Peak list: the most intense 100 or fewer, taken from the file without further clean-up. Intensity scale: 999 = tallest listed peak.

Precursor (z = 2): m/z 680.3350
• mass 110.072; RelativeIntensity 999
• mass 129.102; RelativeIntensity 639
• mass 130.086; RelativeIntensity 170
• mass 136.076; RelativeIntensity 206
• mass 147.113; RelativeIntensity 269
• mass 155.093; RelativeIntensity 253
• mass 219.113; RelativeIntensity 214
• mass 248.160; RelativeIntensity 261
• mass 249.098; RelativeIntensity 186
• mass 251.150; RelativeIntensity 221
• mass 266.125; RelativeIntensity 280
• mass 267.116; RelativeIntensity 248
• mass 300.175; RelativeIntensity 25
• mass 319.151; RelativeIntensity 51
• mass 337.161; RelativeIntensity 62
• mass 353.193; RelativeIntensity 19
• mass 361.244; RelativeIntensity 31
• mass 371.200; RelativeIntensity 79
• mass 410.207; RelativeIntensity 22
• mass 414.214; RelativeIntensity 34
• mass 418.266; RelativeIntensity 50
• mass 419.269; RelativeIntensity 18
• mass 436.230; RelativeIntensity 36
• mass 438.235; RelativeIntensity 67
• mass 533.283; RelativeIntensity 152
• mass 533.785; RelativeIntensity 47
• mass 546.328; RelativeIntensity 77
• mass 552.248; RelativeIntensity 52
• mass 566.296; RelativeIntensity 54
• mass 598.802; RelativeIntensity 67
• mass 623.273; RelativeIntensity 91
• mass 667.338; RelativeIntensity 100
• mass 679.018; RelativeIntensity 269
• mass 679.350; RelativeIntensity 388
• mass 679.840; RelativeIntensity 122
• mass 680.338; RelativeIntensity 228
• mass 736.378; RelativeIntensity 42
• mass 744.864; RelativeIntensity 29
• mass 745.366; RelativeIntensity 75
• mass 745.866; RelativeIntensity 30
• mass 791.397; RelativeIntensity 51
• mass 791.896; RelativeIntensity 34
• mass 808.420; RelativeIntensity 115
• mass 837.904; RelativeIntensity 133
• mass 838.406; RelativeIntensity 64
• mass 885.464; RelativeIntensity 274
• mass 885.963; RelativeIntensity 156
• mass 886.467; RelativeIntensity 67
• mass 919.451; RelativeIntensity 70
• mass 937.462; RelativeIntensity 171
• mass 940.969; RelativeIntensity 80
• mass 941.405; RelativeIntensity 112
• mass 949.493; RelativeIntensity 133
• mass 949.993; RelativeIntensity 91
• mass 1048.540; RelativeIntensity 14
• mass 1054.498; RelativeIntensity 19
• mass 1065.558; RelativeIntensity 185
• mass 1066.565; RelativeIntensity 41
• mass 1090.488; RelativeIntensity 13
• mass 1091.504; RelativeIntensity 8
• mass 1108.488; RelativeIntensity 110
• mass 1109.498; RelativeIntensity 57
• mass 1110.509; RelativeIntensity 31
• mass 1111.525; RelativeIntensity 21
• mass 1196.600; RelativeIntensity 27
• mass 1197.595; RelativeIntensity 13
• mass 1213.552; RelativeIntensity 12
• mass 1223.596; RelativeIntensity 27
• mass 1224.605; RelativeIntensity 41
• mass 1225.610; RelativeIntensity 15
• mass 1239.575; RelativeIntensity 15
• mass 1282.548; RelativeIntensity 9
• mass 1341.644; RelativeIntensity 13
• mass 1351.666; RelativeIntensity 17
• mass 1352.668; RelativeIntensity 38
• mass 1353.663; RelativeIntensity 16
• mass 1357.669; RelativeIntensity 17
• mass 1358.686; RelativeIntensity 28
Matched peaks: 147.113 y1 +K, 438.235 y3 +YQ, 566.296 y4 +Q, 808.420 y6 +LE, 937.462 y7 +E, 1065.558 y8 +K, 533.283 y8^2+, 1196.600 y9 +M, 598.802 y9^2+, 552.248 b4, 1213.552 b9, 129.102 y1-18, 130.086 y1-17, 791.397 y6-17, 919.451 y7-18, 1048.540 y8-17, 267.116 a2, 680.338 p^2+, 136.076 Imm-Y, 533.785 y8^2+ M+1, 1066.565 y8 M+1, 1197.595 y9 M+1
Putative peptide: YMKELEQYQK, almost certain, 99%
Chemical formula: C61H94N14O19S
Precursor mass error: +1.0 ppm
Share of listed intensity explained: 34%
Cleavages seen: 7 of 9
Protein match: High mobility group protein 20A (Hmg20a, Q9DC33)
Organism: Mus musculus

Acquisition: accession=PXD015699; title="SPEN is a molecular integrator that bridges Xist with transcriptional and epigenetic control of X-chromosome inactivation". The sample under study is from Mus musculus. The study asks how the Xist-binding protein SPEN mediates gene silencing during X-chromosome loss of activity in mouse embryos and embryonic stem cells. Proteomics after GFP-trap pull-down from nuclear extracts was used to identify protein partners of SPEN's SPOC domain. The sample: material: nuclear extract; extract: GFP-trap immunoprecipitate. Peptides were produced with trypsin as the protease. How were the spectra acquired? On Q Exactive HF-X, using HCD.